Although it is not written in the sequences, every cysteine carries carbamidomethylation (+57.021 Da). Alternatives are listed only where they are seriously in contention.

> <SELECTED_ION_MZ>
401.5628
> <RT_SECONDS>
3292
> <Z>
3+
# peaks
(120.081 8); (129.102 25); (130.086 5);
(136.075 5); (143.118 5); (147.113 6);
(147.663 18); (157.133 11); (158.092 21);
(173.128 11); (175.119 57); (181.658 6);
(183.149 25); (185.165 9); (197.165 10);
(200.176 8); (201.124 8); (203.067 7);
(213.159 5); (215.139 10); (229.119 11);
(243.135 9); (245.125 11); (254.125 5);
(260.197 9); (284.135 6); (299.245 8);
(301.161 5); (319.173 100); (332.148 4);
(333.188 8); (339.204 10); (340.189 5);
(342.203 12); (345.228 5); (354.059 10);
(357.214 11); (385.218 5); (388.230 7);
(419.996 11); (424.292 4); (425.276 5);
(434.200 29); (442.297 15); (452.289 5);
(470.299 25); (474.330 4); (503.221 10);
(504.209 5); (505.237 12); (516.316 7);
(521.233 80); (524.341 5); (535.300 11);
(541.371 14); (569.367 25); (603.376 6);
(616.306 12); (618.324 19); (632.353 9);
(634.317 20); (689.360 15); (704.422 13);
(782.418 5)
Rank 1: KVELVLSDGSR 99%
PTMs: none | Calculated mass: 1201.6667 Da | Mass error: -0.1 ppm | Protein match: Ribosome maturation factor RimP (rimP, P9WH17) | Residues: 105-115 | Measured neutral mass: 1201.667 Da
Peak assignments:
m/z 158.092: y1-NH3
m/z 173.128: int. LS-CO
m/z 175.119: y1
m/z 185.165: int. LV-CO
m/z 200.176: a2
m/z 201.124: int. LS
m/z 203.067: int. SD
m/z 213.159: int. LV
m/z 215.139: int. EL-CO
m/z 229.119: int. VE
m/z 243.135: int. EL
m/z 245.125: y2-NH3
m/z 301.161: y3-H2O
m/z 319.173: y3
m/z 339.204: b3-H2O
m/z 340.189: b3-NH3
m/z 342.203: int. VEL
m/z 357.214: b3
m/z 434.200: y4
m/z 452.289: b4-H2O
m/z 470.299: b4
m/z 503.221: y5-H2O
m/z 504.209: y5-NH3
m/z 521.233: y5
m/z 541.371: a5
m/z 569.367: b5
m/z 616.306: y6-H2O
m/z 634.317: y6

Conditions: The sample derives from Mycobacterium tuberculosis H37Rv. enzyme=trypsin. MS/MS acquired on Orbitrap Eclipse.